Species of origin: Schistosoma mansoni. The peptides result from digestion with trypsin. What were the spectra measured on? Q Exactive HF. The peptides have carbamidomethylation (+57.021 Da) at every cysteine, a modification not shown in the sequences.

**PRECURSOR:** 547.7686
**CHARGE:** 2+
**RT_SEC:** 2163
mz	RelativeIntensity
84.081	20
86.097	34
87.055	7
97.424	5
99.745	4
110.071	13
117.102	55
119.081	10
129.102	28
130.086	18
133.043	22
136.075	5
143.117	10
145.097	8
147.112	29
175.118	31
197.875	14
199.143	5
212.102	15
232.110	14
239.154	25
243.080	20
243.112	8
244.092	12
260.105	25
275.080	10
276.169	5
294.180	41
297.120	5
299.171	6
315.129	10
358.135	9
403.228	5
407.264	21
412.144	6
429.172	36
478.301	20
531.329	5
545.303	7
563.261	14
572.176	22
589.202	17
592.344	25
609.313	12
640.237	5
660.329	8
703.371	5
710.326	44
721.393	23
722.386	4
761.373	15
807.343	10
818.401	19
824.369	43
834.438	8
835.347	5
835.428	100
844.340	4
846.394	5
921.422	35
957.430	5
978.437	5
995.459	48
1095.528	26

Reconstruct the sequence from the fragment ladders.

The precursor ion at m/z 547.7686 carries charge 2+, so its neutral mass is 1093.523 Da.

y-ion ladder, read starting at the C-terminus, from H2O plus a proton (19.018):
y1 147.112: +128.094 = K
y2 294.180: +147.068 = F
y3 407.264: +113.084 = L/I
y4 478.301: +71.037 = A
y5 592.344: +114.043 = N
y6 721.393: +129.049 = E
y7 835.428: +114.035 = N
y8 995.459: +160.031 = C(+57.02)
The gap from the last y ion to the whole peptide (MH+) is 99.07, which corresponds to V

With a calculated mass of 1093.523 Da, VCNENALFK is the matched peptide. The masses do not tell L from I, so that choice is not read from the ladders.

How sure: confident
Peak annotations: 84.08 immonium K-17 | 86.10 immonium L/I | 87.06 immonium N | 129.10 y1-18 | 130.09 y1-17 | 133.04 immonium C(cam) | 147.11 y1 | 232.11 a2 | 260.11 b2 | 276.17 y2-18 | 294.18 y2 | 297.12 internal ENA-18 | 299.17 internal NAL | 315.13 internal ENA | 358.14 internal NEN | 407.26 y3 | 429.17 internal NENA | 478.30 y4 | 592.34 y5 | 703.37 y6-18 | 721.39 y6 | 818.40 y7-17 | 835.43 y7 | 978.44 y8-17 | 995.46 y8